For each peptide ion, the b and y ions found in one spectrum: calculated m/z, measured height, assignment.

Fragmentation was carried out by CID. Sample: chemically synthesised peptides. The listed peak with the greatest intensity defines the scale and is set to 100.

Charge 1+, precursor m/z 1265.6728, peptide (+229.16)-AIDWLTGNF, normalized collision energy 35
414.291	9	b2
529.318	100	b3
715.398	50	b4
737.362	1	y6
828.482	67	b5
929.529	36	b6
986.551	20	b7
1100.594	61	b8

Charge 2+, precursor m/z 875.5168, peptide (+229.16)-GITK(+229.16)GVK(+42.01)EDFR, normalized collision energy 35
287.192	3	b1
322.187	75	y2
400.276	3	b2
437.214	6	y3
458.305	4	b5 2+
501.323	2	b3
566.257	1	y4
592.892	3	b7 2+
625.359	2	y8 2+
657.413	10	b8 2+
675.883	15	y9 2+
714.927	22	b9 2+
732.425	3	y10 2+
736.362	7	y5
788.461	18	b10 2+
835.431	3	y6
858.581	31	b4
892.452	10	y7
915.603	4	b5
1014.671	7	b6
1184.777	6	b7
1249.710	3	y8
1313.819	9	b8
1350.758	5	y9
1428.846	100	b9
1575.915	9	b10

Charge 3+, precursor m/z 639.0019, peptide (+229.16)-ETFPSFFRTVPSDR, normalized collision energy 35
359.213	3	b1
460.260	3	b2
474.231	9	y4
489.262	1	y8 2+
573.299	3	y5
607.329	13	b3
621.329	9	b8 2+
654.838	3	y11 2+
671.853	4	b9 2+
674.347	7	y6
721.388	13	b10 2+
728.373	3	y12 2+
778.896	10	y13 2+
791.414	3	b5
813.430	6	b12 2+
870.943	100	b13 2+
938.482	3	b6

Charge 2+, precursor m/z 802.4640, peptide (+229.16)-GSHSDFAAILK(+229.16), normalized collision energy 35
287.192	3	b1
357.174	2	b5 2+
372.763	1	y5 2+
374.224	8	b2
376.276	38	y1
430.709	2	b6 2+
466.227	6	b7 2+
489.360	42	y2
501.746	10	b8 2+
511.283	13	b3
558.288	2	b9 2+
598.315	9	b4
602.444	24	y3
615.856	3	y9 2+
659.372	1	y10 2+
673.481	21	y4
713.342	100	b5
744.518	22	y5
860.410	14	b6
891.586	77	y6
931.447	23	b7
1002.484	32	b8
1006.613	11	y7
1093.646	20	y8
1115.568	35	b9
1228.652	23	b10
1230.704	10	y9
1317.736	3	y10

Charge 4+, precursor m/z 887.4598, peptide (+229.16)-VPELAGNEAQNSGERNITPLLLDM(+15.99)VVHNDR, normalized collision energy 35
290.146	1	y2
329.239	13	b1
370.196	1	y6 2+
372.182	1	y9 3+
404.189	9	y3
443.714	4	y7 2+
501.227	3	y8 2+
541.248	32	y4
555.334	9	b3
557.769	4	y9 2+
614.311	4	y10 2+
640.316	26	y5
641.347	14	y16 3+
668.418	10	b4
670.853	10	y11 2+
684.362	1	y17 3+
719.380	13	y12 2+
732.379	1	y19 3+
739.385	19	y6
769.903	6	y13 2+
796.477	7	b6
826.445	3	y14 2+
836.759	7	y22 3+
891.453	3	b15 2+
910.520	4	b7
917.787	1	y24 3+
936.795	3	y25 3+
948.474	12	b16 2+
960.474	6	y26 3+
1001.447	17	y8
1005.016	20	b17 2+
1026.039	3	y17 2+
1039.562	14	b8
1041.182	6	y28 3+
1048.550	10	b27 3+
1054.549	3	y18 2+
1055.540	100	b18 2+
1073.533	61	y29 3+
1086.564	9	b28 3+
1098.066	4	y19 2+
1104.066	12	b19 2+
1110.599	6	b9
1114.531	13	y9
1155.087	3	y20 2+
1160.608	39	b20 2+
1217.150	36	b21 2+
1219.116	1	y21 2+
1227.615	6	y10
1238.658	1	b10
1254.635	4	y22 2+
1273.692	13	b22 2+
1319.156	3	y23 2+
1331.206	7	b23 2+
1376.178	1	y24 2+
1404.724	6	b24 2+
1437.752	9	y12
1439.733	3	b12
1503.792	6	b26 2+
1538.800	1	y13
1625.797	1	b14
1781.898	1	b15

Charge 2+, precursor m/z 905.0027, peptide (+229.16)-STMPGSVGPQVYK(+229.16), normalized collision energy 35
317.202	8	b1
376.276	18	y1
418.250	30	b2
539.339	35	y2
549.290	58	b3
630.861	13	y10 2+
638.407	13	y3
646.343	2	b4
703.365	6	b5
766.466	2	y4
790.397	23	b6
863.519	22	y5
889.465	29	b7
920.540	56	y6
946.487	15	b8
1019.609	13	y7
1106.641	8	y8
1163.662	6	y9
1171.598	8	b10
1260.715	100	y10
1270.666	15	b11
1391.755	8	y11
1433.730	10	b12
1492.803	6	y12

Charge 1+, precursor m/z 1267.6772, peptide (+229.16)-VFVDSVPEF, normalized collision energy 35
476.307	8	b2
575.375	12	b3
690.402	71	b4
777.434	70	b5
876.503	100	b6
973.556	3	b7
1102.598	16	b8

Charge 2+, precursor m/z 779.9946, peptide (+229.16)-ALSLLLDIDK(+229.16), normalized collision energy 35
301.207	17	b1
376.276	100	y1
414.291	20	b2
473.295	19	y6 2+
491.303	20	y2
501.323	45	b3
604.387	88	y3
614.407	46	b4
629.895	2	y9 2+
719.414	28	y4
727.492	45	b5
832.498	46	y5
840.576	27	b6
945.582	49	y6
955.603	86	b7
1058.666	17	y7
1068.687	10	b8
1145.698	22	y8
1183.714	66	b9
1258.782	15	y9

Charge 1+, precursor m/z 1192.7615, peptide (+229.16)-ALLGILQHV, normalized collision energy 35
414.291	7	b2
496.288	1	y4
527.375	12	b3
584.397	29	b4
666.393	8	y6
697.481	51	b5
779.477	8	y7
810.565	60	b6
892.561	11	y8
938.624	100	b7
1075.682	81	b8